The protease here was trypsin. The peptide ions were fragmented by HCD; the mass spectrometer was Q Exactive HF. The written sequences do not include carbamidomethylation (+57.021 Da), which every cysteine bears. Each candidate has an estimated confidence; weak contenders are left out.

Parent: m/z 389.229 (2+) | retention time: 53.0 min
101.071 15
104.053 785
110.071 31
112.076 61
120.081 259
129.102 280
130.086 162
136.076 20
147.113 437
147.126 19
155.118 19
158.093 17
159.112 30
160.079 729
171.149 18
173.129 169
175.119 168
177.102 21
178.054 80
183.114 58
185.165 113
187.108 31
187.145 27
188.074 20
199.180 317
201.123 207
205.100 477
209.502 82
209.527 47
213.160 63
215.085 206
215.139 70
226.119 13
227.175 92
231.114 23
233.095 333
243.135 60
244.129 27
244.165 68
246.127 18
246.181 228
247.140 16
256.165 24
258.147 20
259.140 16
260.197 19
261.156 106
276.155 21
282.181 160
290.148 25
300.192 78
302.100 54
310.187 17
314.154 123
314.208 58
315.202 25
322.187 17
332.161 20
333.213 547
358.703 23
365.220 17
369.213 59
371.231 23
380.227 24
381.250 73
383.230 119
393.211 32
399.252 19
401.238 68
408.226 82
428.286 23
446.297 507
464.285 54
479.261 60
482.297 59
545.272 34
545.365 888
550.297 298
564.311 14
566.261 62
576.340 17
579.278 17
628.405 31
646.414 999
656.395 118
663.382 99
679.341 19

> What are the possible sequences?
MTVISVK (prob. 99%)

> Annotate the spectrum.
147.113 y1
246.181 y2
333.213 y3
446.297 y4
545.365 y5
646.414 y6
233.095 b2
332.161 b3
129.102 y1-H2O
130.086 y1-NH3
315.202 y3-H2O
428.286 y4-H2O
215.139 y4-NH3++
628.405 y6-H2O
215.085 b2-H2O
314.154 b3-H2O
205.100 a2
380.227 p-H2O++
159.112 internal SV-CO
173.129 internal TV-CO
183.114 internal TV-H2O
185.165 internal VI-CO
187.108 internal SV
201.123 internal TV
213.160 internal VI
282.181 internal VIS-H2O
300.192 internal VIS
314.208 internal TVI
401.238 internal TVIS
104.053 immonium M

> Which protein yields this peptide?
VOC family virulence protein (BSQ49_00990, A0A3Q8CAW9, Liquorilactobacillus hordei), residues 100 to 106.

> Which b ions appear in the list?
b2 and b3.

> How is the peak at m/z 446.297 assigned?
m/z 446.297 is assigned as y4, that is, the last 4 residues (ISVK), charge 1+.

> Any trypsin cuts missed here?
No missed cleavages.